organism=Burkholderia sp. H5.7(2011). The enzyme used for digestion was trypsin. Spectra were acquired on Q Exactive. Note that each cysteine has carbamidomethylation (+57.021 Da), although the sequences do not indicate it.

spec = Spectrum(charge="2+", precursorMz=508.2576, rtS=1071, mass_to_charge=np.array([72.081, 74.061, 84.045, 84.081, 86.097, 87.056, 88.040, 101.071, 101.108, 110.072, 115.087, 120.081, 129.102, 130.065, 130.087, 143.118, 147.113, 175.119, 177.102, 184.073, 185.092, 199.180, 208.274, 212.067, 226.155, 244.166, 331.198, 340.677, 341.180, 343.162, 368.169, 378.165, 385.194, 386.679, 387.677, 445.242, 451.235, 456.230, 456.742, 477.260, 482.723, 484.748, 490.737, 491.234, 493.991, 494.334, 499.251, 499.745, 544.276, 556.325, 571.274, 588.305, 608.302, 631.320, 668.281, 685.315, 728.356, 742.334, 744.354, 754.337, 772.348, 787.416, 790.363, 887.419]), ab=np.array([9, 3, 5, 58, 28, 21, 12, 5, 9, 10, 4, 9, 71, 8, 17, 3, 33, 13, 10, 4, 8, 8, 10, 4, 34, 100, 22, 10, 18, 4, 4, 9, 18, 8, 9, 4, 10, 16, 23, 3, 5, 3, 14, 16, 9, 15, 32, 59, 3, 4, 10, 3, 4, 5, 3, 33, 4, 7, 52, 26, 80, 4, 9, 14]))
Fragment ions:
84.081 immonium K-NH3
87.056 a1
101.108 immonium K
129.102 y1-H2O
130.087 y1-NH3
147.113 y1
185.092 int SP
212.067 b2-NH3
226.155 y2-H2O
244.166 y2
331.198 y3
343.162 b5++
368.169 b3-NH3
378.165 b6-NH3++
385.194 b3
386.679 b6++
445.242 y4
451.235 y7++
499.251 parent-H2O++
499.745 parent-NH3++
571.274 b4
631.320 y5
685.315 b5
744.354 a6
754.337 b6-H2O
772.348 b6
787.416 y6
Match: NNRWNSPK
Match probability: 99%
Precursor error: +1.1 ppm
Intensity explained: 69%
Bond coverage: 7 of 7
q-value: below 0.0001
Measured neutral mass: 1014.501 Da
Stretches of unproven order: none